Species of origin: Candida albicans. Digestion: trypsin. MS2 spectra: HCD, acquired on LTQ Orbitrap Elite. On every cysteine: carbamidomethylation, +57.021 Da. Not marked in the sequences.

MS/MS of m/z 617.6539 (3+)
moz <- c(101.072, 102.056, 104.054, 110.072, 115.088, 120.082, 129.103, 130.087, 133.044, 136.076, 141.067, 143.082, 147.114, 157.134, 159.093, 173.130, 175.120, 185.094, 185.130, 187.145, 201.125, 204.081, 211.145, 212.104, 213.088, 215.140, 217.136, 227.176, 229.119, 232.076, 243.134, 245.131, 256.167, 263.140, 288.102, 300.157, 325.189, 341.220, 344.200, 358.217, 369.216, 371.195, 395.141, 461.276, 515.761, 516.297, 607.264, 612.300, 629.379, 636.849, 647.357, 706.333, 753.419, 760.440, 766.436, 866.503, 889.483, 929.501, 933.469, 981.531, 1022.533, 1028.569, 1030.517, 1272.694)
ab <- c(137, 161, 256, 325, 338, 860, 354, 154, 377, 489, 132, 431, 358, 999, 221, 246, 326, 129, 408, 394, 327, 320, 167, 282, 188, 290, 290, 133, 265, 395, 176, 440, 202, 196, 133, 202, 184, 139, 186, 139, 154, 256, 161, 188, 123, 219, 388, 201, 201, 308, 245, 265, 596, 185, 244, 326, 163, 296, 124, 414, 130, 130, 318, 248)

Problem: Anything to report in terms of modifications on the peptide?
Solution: Nope.

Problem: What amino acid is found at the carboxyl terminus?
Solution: R (arginine).

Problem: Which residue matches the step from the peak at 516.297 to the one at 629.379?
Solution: Spacing 113.082 -> leucine or isoleucine (L/I), residue mass 113.084.

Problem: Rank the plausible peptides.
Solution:
#1 AICAYPFVYHIGNGIR [99%]

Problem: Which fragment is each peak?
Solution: 110.072 (Imm-H), 120.082 (Imm-F), 133.044 (Imm-C(cam)), 136.076 (Imm-Y), 157.134 (a2), 175.120 (y1), 185.130 (b2), 344.200 (internal PFV), 395.141 (internal CAY), 516.297 (y5), 629.379 (y6), 636.849 (y11^2), 766.436 (y7), 929.501 (y8), 1028.569 (y9), 1272.694 (y11)
Probable co-eluting peptide: ETIELWSNLK, charge 2, m/z 616.83; its peaks: 147.114 (y1), 461.276 (y4), 647.357 (y5), 760.440 (y6), 889.483 (y7)